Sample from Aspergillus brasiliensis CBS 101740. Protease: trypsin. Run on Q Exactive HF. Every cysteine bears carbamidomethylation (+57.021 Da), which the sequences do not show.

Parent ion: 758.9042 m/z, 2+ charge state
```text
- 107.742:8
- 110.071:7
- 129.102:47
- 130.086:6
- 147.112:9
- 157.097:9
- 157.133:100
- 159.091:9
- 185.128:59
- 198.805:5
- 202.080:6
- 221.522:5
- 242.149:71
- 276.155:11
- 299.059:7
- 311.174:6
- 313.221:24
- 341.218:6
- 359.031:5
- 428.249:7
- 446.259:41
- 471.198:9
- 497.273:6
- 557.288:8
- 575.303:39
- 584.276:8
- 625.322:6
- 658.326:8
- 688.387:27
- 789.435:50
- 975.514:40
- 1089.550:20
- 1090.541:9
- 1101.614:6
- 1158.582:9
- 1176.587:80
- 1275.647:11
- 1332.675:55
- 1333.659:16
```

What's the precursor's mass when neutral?
1515.794 Da, where the mass equals 2 times (m/z − 1.00728).

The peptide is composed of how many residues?
Residues: 14.

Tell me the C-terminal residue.
It is lysine (K).

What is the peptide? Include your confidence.
AIGVSNWTIEGLEK
Posterior probability: 0.99

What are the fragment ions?
129.102 y1-H2O | 130.086 y1-NH3 | 147.112 y1 | 157.097 GV internal | 157.133 a2 | 159.091 immonium W | 185.128 b2 | 202.080 SN internal | 242.149 b3 | 276.155 y2 | 313.221 a4 | 341.218 b4 | 428.249 b5 | 446.259 y4 | 557.288 y5-H2O | 575.303 y5 | 658.326 y12-NH3^2 | 688.387 y6 | 789.435 y7 | 975.514 y8 | 1089.550 y9 | 1158.582 y10-H2O | 1176.587 y10 | 1275.647 y11 | 1332.675 y12

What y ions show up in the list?
y1, y2, y4, y5, y6, y7, y8, y9, y10, y11 and y12.

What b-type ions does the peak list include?
b2, b3, b4 and b5.

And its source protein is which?
D-xylose reductase [NAD(P)H] (ASPBRDRAFT_40027, A0A1L9USV6), residues 165 to 178.

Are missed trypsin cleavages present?
Zero.